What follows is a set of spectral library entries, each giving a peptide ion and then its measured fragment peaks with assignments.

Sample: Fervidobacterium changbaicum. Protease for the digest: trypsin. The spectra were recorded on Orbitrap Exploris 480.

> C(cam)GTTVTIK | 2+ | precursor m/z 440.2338
mz 120.081 intensity 29
mz 127.050 intensity 23
mz 129.102 intensity 100 y1-H2O
mz 130.086 intensity 43 y1-NH3
mz 133.043 intensity 60 a1
mz 133.061 intensity 20
mz 136.075 intensity 67
mz 141.102 intensity 36
mz 145.043 intensity 9
mz 147.113 intensity 80 y1
mz 155.119 intensity 5
mz 158.092 intensity 5
mz 169.097 intensity 49
mz 173.037 intensity 5
mz 173.128 intensity 7
mz 175.119 intensity 36
mz 180.102 intensity 5
mz 183.150 intensity 9
mz 187.144 intensity 10
mz 190.064 intensity 12 a2
mz 199.107 intensity 6
mz 201.123 intensity 11
mz 207.113 intensity 21
mz 213.123 intensity 11
mz 218.060 intensity 21 b2
mz 219.116 intensity 7
mz 226.537 intensity 30
mz 226.569 intensity 18
mz 228.170 intensity 5
mz 235.107 intensity 18
mz 235.144 intensity 35
mz 242.113 intensity 7
mz 254.160 intensity 6
mz 260.197 intensity 29 y2
mz 263.140 intensity 5
mz 265.158 intensity 38
mz 284.161 intensity 10
mz 301.096 intensity 5 b3-H2O
mz 302.080 intensity 5
mz 302.668 intensity 4
mz 303.175 intensity 7
mz 303.214 intensity 35
mz 319.107 intensity 16 b3
mz 332.161 intensity 27
mz 337.178 intensity 5
mz 337.682 intensity 8
mz 341.180 intensity 5
mz 343.201 intensity 5
mz 357.123 intensity 5
mz 358.113 intensity 6
mz 361.244 intensity 37 y3
mz 368.688 intensity 11
mz 383.184 intensity 5
mz 385.121 intensity 9
mz 385.210 intensity 5
mz 386.715 intensity 7
mz 401.556 intensity 17
mz 401.890 intensity 18
mz 402.144 intensity 9 b4-H2O
mz 402.223 intensity 7
mz 403.232 intensity 9
mz 422.214 intensity 6
mz 422.717 intensity 8
mz 423.212 intensity 8
mz 425.227 intensity 5
mz 425.732 intensity 6
mz 431.228 intensity 26 p-H2O^2
mz 432.242 intensity 9
mz 436.251 intensity 12
mz 460.313 intensity 20 y4
mz 506.258 intensity 8
mz 512.281 intensity 8
mz 517.783 intensity 12
mz 518.286 intensity 13
mz 529.310 intensity 100
mz 545.296 intensity 6
mz 553.303 intensity 17
mz 553.805 intensity 18
mz 561.359 intensity 19 y5
mz 571.287 intensity 5
mz 577.297 intensity 10
mz 580.272 intensity 7
mz 584.251 intensity 11
mz 585.237 intensity 9
mz 598.277 intensity 10
mz 601.828 intensity 6
mz 602.334 intensity 14
mz 618.336 intensity 6
mz 632.336 intensity 13
mz 644.336 intensity 20
mz 662.408 intensity 31 y6
mz 676.342 intensity 5
mz 678.348 intensity 5
mz 701.415 intensity 6 y7-H2O
mz 717.346 intensity 14
mz 719.429 intensity 31 y7
mz 741.387 intensity 7
mz 764.378 intensity 33
mz 772.430 intensity 27
mz 871.494 intensity 22
Estimated probability: 99%

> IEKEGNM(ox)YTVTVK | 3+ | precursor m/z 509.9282
mz 120.081 intensity 10
mz 129.066 intensity 4
mz 129.102 intensity 100 y1-H2O
mz 130.086 intensity 16 y1-NH3
mz 133.043 intensity 3
mz 136.076 intensity 21 immonium Y
mz 139.521 intensity 2
mz 143.119 intensity 3
mz 147.113 intensity 31 y1
mz 158.093 intensity 3
mz 159.092 intensity 3
mz 166.001 intensity 3
mz 171.076 intensity 3
mz 173.094 intensity 3
mz 173.129 intensity 6
mz 175.119 intensity 22
mz 181.061 intensity 3
mz 187.108 intensity 37
mz 198.059 intensity 11
mz 201.124 intensity 5
mz 203.085 intensity 4
mz 210.027 intensity 3
mz 215.103 intensity 37
mz 215.140 intensity 18 a2
mz 215.270 intensity 3
mz 216.099 intensity 6
mz 226.553 intensity 34
mz 228.172 intensity 4 y2-H2O
mz 232.130 intensity 8
mz 240.135 intensity 17
mz 242.185 intensity 16
mz 243.136 intensity 8 b2
mz 244.130 intensity 8
mz 246.181 intensity 12 y2
mz 258.144 intensity 4
mz 262.056 intensity 6
mz 276.101 intensity 13
mz 279.083 intensity 26
mz 314.155 intensity 3
mz 328.188 intensity 4
mz 329.646 intensity 4
mz 333.178 intensity 3
mz 338.199 intensity 4
mz 346.714 intensity 18
mz 347.226 intensity 19 y3
mz 360.235 intensity 5
mz 369.176 intensity 3 internal EKE-H2O
mz 378.151 intensity 9
mz 387.188 intensity 3 internal EKE
mz 397.226 intensity 3
mz 403.256 intensity 26
mz 446.296 intensity 4 y4
mz 452.788 intensity 8
mz 474.233 intensity 3
mz 501.794 intensity 9
mz 507.305 intensity 6
mz 512.242 intensity 4
mz 531.262 intensity 7
mz 547.340 intensity 12 y5
mz 564.326 intensity 66
mz 575.309 intensity 3
mz 611.330 intensity 6 y11-CH4SO^2
mz 611.824 intensity 4
mz 641.285 intensity 3
mz 643.327 intensity 10 y11^2
mz 658.340 intensity 5
mz 666.846 intensity 4
mz 676.352 intensity 4
mz 689.385 intensity 3
mz 692.423 intensity 43
mz 698.847 intensity 8 y12-H2O^2
mz 707.848 intensity 8 y12^2
mz 710.411 intensity 13 y6
mz 774.361 intensity 4
mz 802.401 intensity 3
mz 803.386 intensity 4
mz 805.507 intensity 27
mz 1028.522 intensity 5 y9
mz 1040.423 intensity 4
mz 1093.536 intensity 4
mz 1157.569 intensity 4 y10
Estimated probability: 99%